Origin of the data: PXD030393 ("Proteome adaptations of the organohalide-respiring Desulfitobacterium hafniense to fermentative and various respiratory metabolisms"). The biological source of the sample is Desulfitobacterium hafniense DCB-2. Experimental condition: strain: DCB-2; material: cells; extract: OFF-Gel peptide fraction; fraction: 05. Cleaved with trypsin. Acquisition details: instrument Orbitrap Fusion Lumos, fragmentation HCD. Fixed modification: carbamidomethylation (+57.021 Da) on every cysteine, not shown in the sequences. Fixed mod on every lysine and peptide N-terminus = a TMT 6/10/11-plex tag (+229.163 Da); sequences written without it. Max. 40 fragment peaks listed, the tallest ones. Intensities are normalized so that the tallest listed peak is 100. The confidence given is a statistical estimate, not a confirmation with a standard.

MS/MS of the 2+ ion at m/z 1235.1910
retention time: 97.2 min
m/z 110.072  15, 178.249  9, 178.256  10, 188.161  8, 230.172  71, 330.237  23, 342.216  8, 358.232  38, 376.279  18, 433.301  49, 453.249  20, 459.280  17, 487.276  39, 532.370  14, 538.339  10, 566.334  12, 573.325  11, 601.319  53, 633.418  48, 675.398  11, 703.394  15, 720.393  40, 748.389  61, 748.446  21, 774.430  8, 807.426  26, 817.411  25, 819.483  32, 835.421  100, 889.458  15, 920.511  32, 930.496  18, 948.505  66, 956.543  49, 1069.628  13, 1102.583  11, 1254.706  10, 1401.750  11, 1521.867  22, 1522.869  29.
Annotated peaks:
m/z 376.279: y1 +K
m/z 433.301: y2 +G
m/z 532.370: y3 +V
m/z 633.418: y4 +T
m/z 748.446: y5 +D
m/z 819.483: y6 +A
m/z 956.543: y7 +H
m/z 1069.628: y8 +I
m/z 1254.706: y10 +GQ
m/z 1521.867: y13 +PGL
m/z 358.232: b1 +Q
m/z 487.276: b2 +E
m/z 601.319: b3 +N
m/z 748.389: b4 +F
m/z 835.421: b5 +S
m/z 948.505: b6 +L
m/z 1102.583: b8 +PG
m/z 675.398: y11-H2O^2
m/z 817.411: b5-H2O
m/z 930.496: b6-H2O
m/z 330.237: a1
m/z 459.280: a2
m/z 573.325: a3
m/z 720.393: a4
m/z 807.426: a5
m/z 920.511: a6
m/z 453.249: internal PGLGQ
m/z 566.334: internal PGLGQI
m/z 110.072: immonium H
m/z 230.172: tag ion
m/z 1522.869: y13 isotope
Putative IDs:
#1 QENFSLPGLGQIHADTVGK: 99%
Elemental formula: C104[13C]8H179N27[15N]2O33
Mass error: +9.9 ppm
Backbone bonds with an ion: 16 of 18
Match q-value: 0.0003
Protein match: Hydrogenase (NiFe) small subunit HydA (Dhaf_2743, B8FWF7)
Taxon: Desulfitobacterium hafniense
Precursor neutral mass: 2468.367 Da
Stretches of unproven order: P7-G8, G10-Q11